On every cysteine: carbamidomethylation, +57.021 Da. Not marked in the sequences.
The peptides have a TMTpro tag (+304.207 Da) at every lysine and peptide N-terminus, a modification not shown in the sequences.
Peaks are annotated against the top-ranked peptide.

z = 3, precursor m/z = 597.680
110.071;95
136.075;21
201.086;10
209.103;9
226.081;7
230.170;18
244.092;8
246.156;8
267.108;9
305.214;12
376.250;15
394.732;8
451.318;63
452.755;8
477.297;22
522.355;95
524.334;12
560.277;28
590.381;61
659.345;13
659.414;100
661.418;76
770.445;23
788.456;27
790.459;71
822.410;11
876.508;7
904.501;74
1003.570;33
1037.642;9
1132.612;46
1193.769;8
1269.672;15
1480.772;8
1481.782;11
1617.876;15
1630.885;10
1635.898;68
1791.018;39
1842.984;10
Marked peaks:
ion	m/z
y1 +K	451.318
y2 +A	522.355
y3 +H	659.414
y4 +E	788.456
y4²⁺	394.732
b1 +A	376.250
b2 +T	477.297
b3 +L	590.381
b4 +A	661.418
b5 +E	790.459
b6 +N	904.501
b7 +V	1003.570
b8 +E	1132.612
b9 +H	1269.672
y4-H2O	770.445
a6	876.508
parent	1791.018
int AE	201.086
int HA	209.103
int EN-H2O	226.081
int EN	244.092
int EH	267.108
imm. H	110.071
cleaved tag	305.214
Interpretation: ATLAENVEHAK
Est. probability: 0.99
Lower-ranked matches: nothing close
Modified residues: only the fixed ones; Calculated mass: 1790.0183 Da; Intensity explained: 78%; Bonds covered: 10 of 10; Measured neutral mass: 1790.018 Da; Residues whose order the peaks leave open: none

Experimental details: Digested with trypsin. Recorded on Orbitrap Exploris 480. Fragments with a clear isotope pattern were recalculated as singly charged ions.